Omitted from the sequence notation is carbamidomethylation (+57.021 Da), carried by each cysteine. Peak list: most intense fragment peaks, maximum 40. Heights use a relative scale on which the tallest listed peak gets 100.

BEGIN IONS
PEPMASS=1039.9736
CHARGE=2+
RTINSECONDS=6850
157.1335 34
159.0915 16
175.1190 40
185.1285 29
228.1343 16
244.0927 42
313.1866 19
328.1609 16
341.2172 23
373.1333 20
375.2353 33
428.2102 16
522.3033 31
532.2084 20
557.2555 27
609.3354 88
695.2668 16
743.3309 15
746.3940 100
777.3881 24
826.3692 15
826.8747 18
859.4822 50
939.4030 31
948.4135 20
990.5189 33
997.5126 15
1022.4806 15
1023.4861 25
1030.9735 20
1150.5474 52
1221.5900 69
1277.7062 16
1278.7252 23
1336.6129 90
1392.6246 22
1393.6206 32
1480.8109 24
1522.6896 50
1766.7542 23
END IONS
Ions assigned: 175.1190 [y1]; 375.2353 [y3]; 522.3033 [y4]; 609.3354 [y5]; 746.3940 [y6]; 859.4822 [y7]; 990.5189 [y8]; 1150.5474 [y9]; 1221.5900 [y10]; 1336.6129 [y11]; 1522.6896 [y12]; 826.3692 [y13^2]; 1766.7542 [y14]; 185.1285 [b2]; 313.1866 [b3]; 428.2102 [b4]; 557.2555 [b5]; 743.3309 [b6]; 939.4030 [y15-17^2]; 157.1335 [a2]; 1030.9735 [precursor-18^2]; 244.0927 [QD internal]; 373.1333 [QDE internal]; 159.0915 [W immonium]; 826.8747 [y13^2 13C]
Top candidate: ALQDEWDACMLHSFSLR (99%)
Formula: C90H135N25O28S2
Precursor error: -1.1 ppm
Matched intensity: 76%
Backbone bonds with an ion: 14 of 16
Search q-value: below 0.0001
Neutral mass: 2077.933 Da

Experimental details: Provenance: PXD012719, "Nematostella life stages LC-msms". Organism: Nematostella vectensis. The digest was prepared with trypsin. MS2 spectra: HCD, acquired on Q Exactive.